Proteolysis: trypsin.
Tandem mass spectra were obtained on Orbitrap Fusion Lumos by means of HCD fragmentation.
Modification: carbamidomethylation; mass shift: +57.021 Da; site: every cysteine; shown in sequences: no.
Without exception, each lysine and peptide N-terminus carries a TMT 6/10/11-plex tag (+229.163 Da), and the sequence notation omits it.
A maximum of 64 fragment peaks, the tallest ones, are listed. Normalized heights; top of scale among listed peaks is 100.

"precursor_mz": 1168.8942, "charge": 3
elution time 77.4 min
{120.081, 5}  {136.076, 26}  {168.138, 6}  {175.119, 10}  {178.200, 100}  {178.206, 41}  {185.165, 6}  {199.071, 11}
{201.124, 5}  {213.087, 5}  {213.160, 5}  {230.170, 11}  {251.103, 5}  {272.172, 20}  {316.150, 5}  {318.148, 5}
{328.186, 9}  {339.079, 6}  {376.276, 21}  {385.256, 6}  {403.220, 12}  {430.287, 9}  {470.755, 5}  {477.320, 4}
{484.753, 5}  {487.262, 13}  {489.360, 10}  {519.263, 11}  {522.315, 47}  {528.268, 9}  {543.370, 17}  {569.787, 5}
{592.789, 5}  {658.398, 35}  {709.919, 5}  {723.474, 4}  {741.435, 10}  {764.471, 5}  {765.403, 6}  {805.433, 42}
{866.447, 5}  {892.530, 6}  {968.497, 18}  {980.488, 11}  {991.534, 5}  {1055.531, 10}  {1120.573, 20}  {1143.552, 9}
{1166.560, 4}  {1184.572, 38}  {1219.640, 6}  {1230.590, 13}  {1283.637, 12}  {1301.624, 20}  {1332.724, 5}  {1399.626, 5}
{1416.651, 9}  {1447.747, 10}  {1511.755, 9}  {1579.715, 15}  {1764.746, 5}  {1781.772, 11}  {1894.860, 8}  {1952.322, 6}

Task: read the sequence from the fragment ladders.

Precursor record: m/z 1168.8942 | charge 3+ | neutral mass 3503.661 Da.

The y-ion series, read from the C-terminus, with a start of 19.018 (water plus a proton):
y1 175.119: +156.101 = R
y2 272.172: +97.053 = P
y3 385.256: +113.084 = L/I
y4 522.315: +137.059 = H
y6 765.403: +243.088 = tentatively D + Q, or E + N, or G + W, order unknown
y7 866.447: +101.044 = T
y8 980.488: +114.041 = N
y9 1143.552: +163.064 = Y
y10 1230.590: +87.038 = S
y11 1301.624: +71.034 = A
y12 1416.651: +115.027 = D
y13 1579.715: +163.064 = Y
y15 1781.772: +202.057 = tentatively D + S, order unknown
y16 1894.860: +113.088 = L/I
From the end of the y ladder to the whole peptide (MH+): 1609.81 = a gap (residues unknown)

The b-ion series, read from the N-terminus, with a start of 1.007 (one proton):
b2 430.287: +429.280 = tentatively L/I + S, or T + V, after taking off the terminal +229.16, order unknown
b3 543.370: +113.083 = L/I
b4 658.398: +115.028 = D
b5 805.433: +147.035 = M(+15.99)
b6 968.497: +163.064 = Y
b7 1055.531: +87.034 = S
b8 1184.572: +129.041 = E
b9 1283.637: +99.065 = V
b11 1511.755: +228.118 = tentatively D + L/I, or E + V, order unknown

Joining the ladders at b 1511.755 and y 1894.860: 99.06 = V

The steps fix (429.280 Da)LDM[+15.9949]YSEV(228.118 Da)VL(202.057 Da)YDASYNT(243.088 Da)HLPR, where a mass stands for residues that they leave open. L stands for leucine or isoleucine, which have the same mass.

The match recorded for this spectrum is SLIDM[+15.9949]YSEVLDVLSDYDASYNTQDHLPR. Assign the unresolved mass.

[+229.1629]-SL weighs 429.279, for the gap of 429.280.
LD weighs 228.111, for the gap of 228.118.
SD weighs 202.059, for the gap of 202.057.
QD weighs 243.086, for the gap of 243.088.
Its calculated mass is 3503.661 Da, and the precursor gives 3503.661.

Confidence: 99%
Ions assigned: 136.076 = immonium Y, 175.119 = y1+, 185.165 = int VL-CO, 201.124 = int LS, 213.160 = int VL, 230.170 = tag ion, 251.103 = int YS, 272.172 = y2+, 316.150 = int SEV, 328.186 = int VLD, 385.256 = y3+, 430.287 = b2+, 522.315 = y4+, 543.370 = b3+, 658.398 = b4+, 741.435 = b5-CH4SO+, 765.403 = y6+, 805.433 = b5+, 866.447 = y7+, 968.497 = b6+, 980.488 = y8+, 991.534 = b7-CH4SO+, 1055.531 = b7+, 1120.573 = b8-CH4SO+, 1143.552 = y9+, 1166.560 = b8-H2O+, 1184.572 = b8+, 1219.640 = b9-CH4SO+, 1230.590 = y10+, 1283.637 = b9+, 1301.624 = y11+, 1332.724 = b10-CH4SO+, 1399.626 = y12-NH3+, 1416.651 = y12+, 1447.747 = b11-CH4SO+, 1511.755 = b11+, 1579.715 = y13+, 1764.746 = y15-NH3+, 1781.772 = y15+, 1894.860 = y16+